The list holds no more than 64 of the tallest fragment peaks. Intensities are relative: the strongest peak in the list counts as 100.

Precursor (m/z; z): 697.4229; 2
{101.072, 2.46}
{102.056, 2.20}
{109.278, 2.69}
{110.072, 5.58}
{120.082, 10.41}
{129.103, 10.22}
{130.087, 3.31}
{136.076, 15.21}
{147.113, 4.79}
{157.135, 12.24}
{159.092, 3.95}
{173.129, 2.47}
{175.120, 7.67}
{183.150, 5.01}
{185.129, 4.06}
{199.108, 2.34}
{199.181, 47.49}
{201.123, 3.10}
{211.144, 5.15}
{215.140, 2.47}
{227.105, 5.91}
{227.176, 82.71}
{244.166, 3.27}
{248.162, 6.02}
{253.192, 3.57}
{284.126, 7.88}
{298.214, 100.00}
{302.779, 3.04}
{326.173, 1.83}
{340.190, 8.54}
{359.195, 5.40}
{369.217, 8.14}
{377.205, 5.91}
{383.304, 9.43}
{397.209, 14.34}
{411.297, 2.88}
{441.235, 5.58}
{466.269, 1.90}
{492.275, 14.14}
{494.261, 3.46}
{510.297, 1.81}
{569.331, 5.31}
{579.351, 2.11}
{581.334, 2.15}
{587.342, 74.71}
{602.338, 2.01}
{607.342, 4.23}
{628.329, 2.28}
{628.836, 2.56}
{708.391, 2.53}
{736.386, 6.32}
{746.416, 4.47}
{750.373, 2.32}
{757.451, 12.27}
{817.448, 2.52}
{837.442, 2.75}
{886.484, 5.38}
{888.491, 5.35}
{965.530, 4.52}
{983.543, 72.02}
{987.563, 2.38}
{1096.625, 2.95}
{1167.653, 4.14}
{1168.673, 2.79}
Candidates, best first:
1. LIAIPEGIPIETK (0.70)
2. LLAIPEGIPIETK (0.25)
The I/L forms fit the peaks equally well.
Neutral mass: 1392.831 Da
Annotated peaks, taking the likeliest candidate: y1 147.113, y2 248.162, y3 377.205, y5 587.342, y7 757.451, y8 886.484, y9 983.543, y9++ 492.275, y10 1096.625, y11 1167.653, b2 227.176, b3 298.214, b4 411.297, y1-H2O 129.103, y1-NH3 130.087, y3-H2O 359.195, y5-H2O 569.331, y9-H2O 965.530, a2 199.181, a4 383.304, internal IA-CO 157.135, internal IP-CO 183.150, internal IA 185.129, internal PE-CO 199.108, internal IP 211.144, internal PE 227.105, internal PEG 284.126, internal IPE 340.190, internal IPEG 397.209, internal PIET 441.235, internal PEGIP 494.261, imm(E) 102.056

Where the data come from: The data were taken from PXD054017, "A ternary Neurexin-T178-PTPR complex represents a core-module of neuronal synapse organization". Species listed for the study: Mus musculus and Rattus norvegicus. The sample was digested using trypsin. Note that fragmentation was by HCD.